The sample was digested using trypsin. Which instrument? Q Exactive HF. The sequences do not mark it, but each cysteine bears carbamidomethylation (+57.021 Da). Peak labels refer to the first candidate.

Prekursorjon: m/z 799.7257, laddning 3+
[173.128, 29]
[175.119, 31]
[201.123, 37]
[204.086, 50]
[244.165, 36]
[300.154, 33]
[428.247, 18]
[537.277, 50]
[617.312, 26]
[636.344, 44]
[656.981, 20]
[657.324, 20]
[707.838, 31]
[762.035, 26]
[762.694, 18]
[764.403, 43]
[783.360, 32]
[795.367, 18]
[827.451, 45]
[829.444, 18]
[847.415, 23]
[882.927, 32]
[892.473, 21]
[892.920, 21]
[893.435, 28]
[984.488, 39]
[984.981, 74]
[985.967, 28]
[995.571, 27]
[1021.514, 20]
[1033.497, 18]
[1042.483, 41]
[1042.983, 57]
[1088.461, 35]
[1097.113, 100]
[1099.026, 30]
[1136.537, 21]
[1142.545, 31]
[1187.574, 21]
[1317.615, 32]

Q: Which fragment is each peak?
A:
y1 175.119
y4 537.277
y5 636.344
y6 764.403
y8 1021.514
y9 1136.537
y13^2 783.360
y14^2 847.415
y15^2 882.927
y17^2 984.981
y18^2 1042.483
y19^2 1099.026
y20^2 1142.545
y20^3 762.035
b2 201.123
a2 173.128
y18^2 M+1 1042.983

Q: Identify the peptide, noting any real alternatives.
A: ISLN(deam)GFAKGEDKDEQQVSQFR - 98%